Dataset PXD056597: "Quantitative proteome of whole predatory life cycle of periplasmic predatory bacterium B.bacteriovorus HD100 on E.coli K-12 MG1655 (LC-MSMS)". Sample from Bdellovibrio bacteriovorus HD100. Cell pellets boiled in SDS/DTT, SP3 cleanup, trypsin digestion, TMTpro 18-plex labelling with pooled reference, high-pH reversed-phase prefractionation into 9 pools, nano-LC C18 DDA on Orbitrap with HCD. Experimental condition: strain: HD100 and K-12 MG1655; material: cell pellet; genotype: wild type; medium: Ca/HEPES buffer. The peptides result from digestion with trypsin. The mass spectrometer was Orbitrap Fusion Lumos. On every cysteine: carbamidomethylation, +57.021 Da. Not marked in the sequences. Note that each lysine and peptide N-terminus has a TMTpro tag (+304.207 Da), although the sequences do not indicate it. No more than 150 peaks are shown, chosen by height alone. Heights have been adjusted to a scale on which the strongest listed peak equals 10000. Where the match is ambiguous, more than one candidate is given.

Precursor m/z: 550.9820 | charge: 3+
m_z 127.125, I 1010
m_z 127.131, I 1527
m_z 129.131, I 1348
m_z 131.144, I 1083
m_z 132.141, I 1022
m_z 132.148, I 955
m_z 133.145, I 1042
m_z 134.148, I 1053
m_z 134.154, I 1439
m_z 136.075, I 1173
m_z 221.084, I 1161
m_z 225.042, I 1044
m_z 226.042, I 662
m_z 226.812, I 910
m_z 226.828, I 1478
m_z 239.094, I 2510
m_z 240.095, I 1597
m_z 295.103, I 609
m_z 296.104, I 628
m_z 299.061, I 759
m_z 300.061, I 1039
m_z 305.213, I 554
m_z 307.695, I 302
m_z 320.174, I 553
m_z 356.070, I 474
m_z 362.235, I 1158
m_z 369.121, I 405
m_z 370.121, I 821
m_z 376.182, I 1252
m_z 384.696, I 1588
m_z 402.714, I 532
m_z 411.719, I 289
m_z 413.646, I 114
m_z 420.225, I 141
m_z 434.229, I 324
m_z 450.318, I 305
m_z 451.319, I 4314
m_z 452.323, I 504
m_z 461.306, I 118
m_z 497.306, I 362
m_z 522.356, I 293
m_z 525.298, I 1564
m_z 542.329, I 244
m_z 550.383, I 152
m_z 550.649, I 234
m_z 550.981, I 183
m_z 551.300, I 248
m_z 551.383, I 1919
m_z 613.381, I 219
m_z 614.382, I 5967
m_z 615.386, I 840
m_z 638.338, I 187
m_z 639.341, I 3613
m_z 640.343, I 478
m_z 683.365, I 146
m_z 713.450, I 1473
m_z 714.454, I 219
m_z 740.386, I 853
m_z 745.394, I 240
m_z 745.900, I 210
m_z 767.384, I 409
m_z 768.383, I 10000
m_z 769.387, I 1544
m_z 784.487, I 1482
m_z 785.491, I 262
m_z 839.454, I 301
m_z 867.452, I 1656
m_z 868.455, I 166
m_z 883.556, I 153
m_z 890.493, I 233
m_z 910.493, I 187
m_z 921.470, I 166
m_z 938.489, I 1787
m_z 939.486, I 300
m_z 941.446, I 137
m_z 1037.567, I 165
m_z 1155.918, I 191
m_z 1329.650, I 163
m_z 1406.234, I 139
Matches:
  GYNEVAVYK [99%]
PTMs: only the fixed ones | Chemical formula: C64[13C]14H121N13[15N]4O21 | Calculated monoisotopic mass: 1649.9274 Da | Mass error: -2.0 ppm | Intensity explained: 68% | Backbone bonds with an ion: 8 of 8 | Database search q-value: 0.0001 | Protein match: Two-component response regulator (Bd2402, Q6MKI8) | Protein positions: 370-378 | Precursor neutral mass: 1649.924 Da
Peak labels: 127.125 = tag reporter; 127.131 = tag reporter; 129.131 = tag reporter; 131.144 = tag reporter; 132.141 = tag reporter; 132.148 = tag reporter; 133.145 = tag reporter; 134.148 = tag reporter; 134.154 = tag reporter; 136.075 = imm. Y; 305.213 = whole tag; 307.695 = y2++; 362.235 = b1+; 451.319 = y1+; 452.323 = y1+ iso1; 497.306 = a2+; 525.298 = b2+; 550.981 = p+++; 614.382 = y2+; 615.386 = y2+ iso1; 639.341 = b3+; 640.343 = b3+ iso1; 713.450 = y3+; 714.454 = y3+ iso1; 740.386 = a4+; 768.383 = b4+; 769.387 = b4+ iso1; 784.487 = y4+; 785.491 = y4+ iso1; 839.454 = a5+; 867.452 = b5+; 868.455 = b5+ iso1; 883.556 = y5+; 910.493 = a6+; 921.470 = b6-NH3+; 938.489 = b6+; 939.486 = b6+ iso1